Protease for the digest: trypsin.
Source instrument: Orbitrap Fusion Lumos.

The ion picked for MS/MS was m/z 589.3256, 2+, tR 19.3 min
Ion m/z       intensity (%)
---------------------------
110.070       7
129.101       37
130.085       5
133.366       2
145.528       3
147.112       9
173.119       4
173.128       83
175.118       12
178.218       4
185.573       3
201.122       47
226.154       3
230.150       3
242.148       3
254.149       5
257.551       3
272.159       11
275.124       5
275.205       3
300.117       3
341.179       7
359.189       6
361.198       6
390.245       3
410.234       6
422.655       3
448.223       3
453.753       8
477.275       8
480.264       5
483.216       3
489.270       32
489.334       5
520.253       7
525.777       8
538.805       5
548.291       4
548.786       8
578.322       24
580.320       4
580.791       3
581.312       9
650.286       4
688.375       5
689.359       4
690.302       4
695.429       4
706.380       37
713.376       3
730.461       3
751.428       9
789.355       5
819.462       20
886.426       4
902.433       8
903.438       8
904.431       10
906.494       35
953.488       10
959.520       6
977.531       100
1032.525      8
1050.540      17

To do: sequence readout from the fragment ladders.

The precursor ion at m/z 589.3256 carries charge 2+, so its neutral mass is 1176.637 Da.

y ions read from the C-terminal end; the starting point is water plus a proton (19.018):
y1 175.118: +156.100 = R
y3 390.245: +215.127 = a gap (could be K + S, in either order)
y4 477.275: +87.030 = S
y5 578.322: +101.047 = T
y6 706.380: +128.058 = Q
y7 819.462: +113.082 = L/I
y8 906.494: +87.032 = S
y9 977.531: +71.037 = A
Last y ion to whole peptide (MH+): 200.11 = a gap (could be L/I + S, or T + V, in either order)

With a proton (1.007) as the starting point, the b ladder from the N-terminus reads:
b2 201.122: +200.115 = a gap (could be L/I + S, or T + V, in either order)
b3 272.159: +71.037 = A
b4 359.189: +87.030 = S

These singly charged ions give only part of the sequence: [200.115 Da]ASLQTS[215.127 Da]R. L stands for leucine or isoleucine, which have the same mass.

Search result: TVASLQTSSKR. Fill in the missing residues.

The gap of 200.115 is TV, calculated 200.116.
The gap of 215.127 is SK, calculated 215.127.
Total: 1176.646 Da calculated, 1176.637 Da from the precursor.

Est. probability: 99%
What each peak is: 175.118 = y1, 390.245 = y3, 477.275 = y4, 578.322 = y5, 706.380 = y6, 819.462 = y7, 410.234 = y7++, 906.494 = y8, 453.753 = y8++, 977.531 = y9, 489.270 = y9++, 538.805 = y10++, 201.122 = b2, 272.159 = b3, 359.189 = b4, 688.375 = y6-H2O, 689.359 = y6-NH3, 959.520 = y9-H2O, 480.264 = y9-H2O++, 254.149 = b3-H2O, 341.179 = b4-H2O, 173.128 = a2, 580.320 = parent-H2O++, 242.148 = int LQ